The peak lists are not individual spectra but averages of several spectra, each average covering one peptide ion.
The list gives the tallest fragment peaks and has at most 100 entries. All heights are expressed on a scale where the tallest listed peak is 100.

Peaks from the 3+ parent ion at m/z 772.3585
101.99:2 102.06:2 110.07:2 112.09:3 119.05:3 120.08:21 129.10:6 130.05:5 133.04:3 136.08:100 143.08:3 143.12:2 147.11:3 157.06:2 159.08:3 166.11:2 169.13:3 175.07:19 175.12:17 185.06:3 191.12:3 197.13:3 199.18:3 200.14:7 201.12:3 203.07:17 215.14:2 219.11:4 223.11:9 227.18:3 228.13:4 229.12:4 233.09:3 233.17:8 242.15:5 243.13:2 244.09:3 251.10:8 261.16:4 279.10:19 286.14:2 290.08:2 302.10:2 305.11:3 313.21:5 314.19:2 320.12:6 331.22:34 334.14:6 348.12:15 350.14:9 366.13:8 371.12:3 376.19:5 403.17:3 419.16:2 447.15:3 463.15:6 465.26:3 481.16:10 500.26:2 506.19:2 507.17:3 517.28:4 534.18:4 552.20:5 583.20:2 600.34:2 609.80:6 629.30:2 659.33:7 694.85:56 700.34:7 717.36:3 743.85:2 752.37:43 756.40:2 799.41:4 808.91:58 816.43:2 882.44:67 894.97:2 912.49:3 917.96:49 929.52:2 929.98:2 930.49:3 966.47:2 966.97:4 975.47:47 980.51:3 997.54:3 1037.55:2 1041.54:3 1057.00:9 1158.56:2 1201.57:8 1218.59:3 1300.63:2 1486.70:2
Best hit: DSYDAFLDAVC(cam)ELVAEADRR (very high, 99%)
Modified residues: carbamidomethylation on C11 | Calculated mass: 2314.0536 Da | Intensity explained: 88% | Order not shown by the fragments: D1-S2, C11-E12, A15-E16, A17-D18
Identified fragments: 175.12 -> y1 | 331.22 -> y2 | 166.11 -> y2^2 | 517.28 -> y4 | 717.36 -> y6 | 816.43 -> y7 | 929.52 -> y8 | 465.26 -> y8^2 | 1218.59 -> y10 | 609.80 -> y10^2 | 659.33 -> y11^2 | 694.85 -> y12^2 | 752.37 -> y13^2 | 808.91 -> y14^2 | 882.44 -> y15^2 | 917.96 -> y16^2 | 975.47 -> y17^2 | 1057.00 -> y18^2 | 203.07 -> b2 | 366.13 -> b3 | 481.16 -> b4 | 552.20 -> b5 | 313.21 -> y2-18 | 314.19 -> y2-17 | 500.26 -> y4-17 | 629.30 -> y5-17 | 700.34 -> y6-17 | 799.41 -> y7-17 | 912.49 -> y8-17 | 1041.54 -> y9-17 | 1201.57 -> y10-17 | 1300.63 -> y11-17 | 1486.70 -> y13-17 | 743.85 -> y13-17^2 | 966.47 -> y17-18^2 | 966.97 -> y17-17^2 | 185.06 -> b2-18 | 348.12 -> b3-18 | 463.15 -> b4-18 | 534.18 -> b5-18 | 175.07 -> a2 | 191.12 -> internal AF-28 | 201.12 -> internal LD-28 | 215.14 -> internal EL-28 | 219.11 -> internal AF | 223.11 -> internal SY-28 | 229.12 -> internal LD | 233.09 -> internal SY-18 | 233.17 -> internal FL-28 | 243.13 -> internal EL | 251.10 -> internal SY | 261.16 -> internal FL | 279.10 -> internal YD | 286.14 -> internal DAV | 290.08 -> internal C(cam)E | 334.14 -> internal DAF | 350.14 -> internal YDA | 376.19 -> internal FLD | 403.17 -> internal C(cam)EL | 102.06 -> immonium E | 112.09 -> immonium R-17 | 120.08 -> immonium F | 133.04 -> immonium C(cam) | 136.08 -> immonium Y

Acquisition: This one is from Escherichia coli. Note that fragmentation was by HCD.